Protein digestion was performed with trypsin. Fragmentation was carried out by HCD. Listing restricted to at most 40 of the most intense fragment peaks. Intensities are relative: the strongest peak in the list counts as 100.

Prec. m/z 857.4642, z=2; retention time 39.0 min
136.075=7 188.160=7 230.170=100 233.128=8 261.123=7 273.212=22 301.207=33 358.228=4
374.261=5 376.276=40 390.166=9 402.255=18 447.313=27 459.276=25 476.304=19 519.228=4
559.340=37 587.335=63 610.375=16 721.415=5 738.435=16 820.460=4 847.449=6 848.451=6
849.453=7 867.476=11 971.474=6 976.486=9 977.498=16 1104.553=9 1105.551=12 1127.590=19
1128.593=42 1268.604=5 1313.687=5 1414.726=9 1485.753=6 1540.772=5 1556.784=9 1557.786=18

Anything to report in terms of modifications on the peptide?
Yes. To report: a TMT 6/10/11-plex tag on the N-terminus and a TMT 6/10/11-plex tag on K11.

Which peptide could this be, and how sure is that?
[+229.1629]-ATGQPYEQYAK[+229.1629]
Probability: 99%

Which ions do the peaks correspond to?
136.075 imm. Y; 230.170 cleaved tag; 233.128 internal-PY-CO; 261.123 internal-PY; 273.212 a1+; 301.207 b1+; 374.261 a2+; 376.276 y1+; 390.166 internal-PYE; 402.255 b2+; 447.313 y2+; 459.276 b3+; 559.340 a4+; 587.335 b4+; 610.375 y3+; 721.415 y4-NH3+; 738.435 y4+; 847.449 b6+; 848.451 prec-H2O++; 867.476 y5+; 976.486 b7+; 1104.553 b8+; 1105.551 b8+ isotope; 1127.590 y7+

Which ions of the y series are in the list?
y1, y2, y3, y4, y5 and y7.